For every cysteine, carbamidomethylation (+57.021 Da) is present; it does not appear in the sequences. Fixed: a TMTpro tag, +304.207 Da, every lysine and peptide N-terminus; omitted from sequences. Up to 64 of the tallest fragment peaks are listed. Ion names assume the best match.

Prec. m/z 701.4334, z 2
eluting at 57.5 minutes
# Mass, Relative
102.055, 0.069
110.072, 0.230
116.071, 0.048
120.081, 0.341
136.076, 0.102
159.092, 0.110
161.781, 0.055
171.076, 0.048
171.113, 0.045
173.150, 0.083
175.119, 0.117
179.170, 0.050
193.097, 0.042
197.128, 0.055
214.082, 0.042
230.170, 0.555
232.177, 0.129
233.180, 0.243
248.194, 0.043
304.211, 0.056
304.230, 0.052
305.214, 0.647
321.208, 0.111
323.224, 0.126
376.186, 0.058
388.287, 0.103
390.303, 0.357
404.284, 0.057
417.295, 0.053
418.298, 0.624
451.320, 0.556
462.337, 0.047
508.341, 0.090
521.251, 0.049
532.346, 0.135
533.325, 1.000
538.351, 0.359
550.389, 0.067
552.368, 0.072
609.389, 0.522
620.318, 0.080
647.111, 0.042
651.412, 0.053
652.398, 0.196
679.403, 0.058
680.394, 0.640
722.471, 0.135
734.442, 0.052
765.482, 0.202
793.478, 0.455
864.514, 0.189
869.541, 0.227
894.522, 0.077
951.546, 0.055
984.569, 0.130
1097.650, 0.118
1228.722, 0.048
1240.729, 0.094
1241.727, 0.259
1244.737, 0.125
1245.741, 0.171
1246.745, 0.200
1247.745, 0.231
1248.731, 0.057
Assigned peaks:
533.33 b(2)
305.21 whole tag
680.39 b(3)
418.30 b(1)
451.32 y(1)
609.39 y(3)
793.48 b(4)
538.35 y(2)
390.30 a(1)
120.08 immonium F
869.54 y(5)
765.48 a(4)
652.40 a(3)
864.51 b(5)
722.47 y(4)
984.57 y(6)
376.19 int DFI
951.55 b(6)
Plausible peptides:
#1 LDFIASK [confident, 99%]
PTMs: only the fixed ones
Formula: C53[13C]14H110N10[15N]4O17
Monoisotopic mass: 1400.8524 Da
Matched intensity: 59%
Cleavages seen: 6 of 6
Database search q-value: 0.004
Observed mass: 1400.852 Da
Cleavage: one end was not made by the enzyme

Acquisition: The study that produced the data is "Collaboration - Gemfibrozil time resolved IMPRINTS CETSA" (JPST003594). The sample was taken from Homo sapiens. The sample: strain: PC3; fraction: 17. The proteins were cleaved with trypsin. Fragment spectra were generated by HCD and measured on Q Exactive.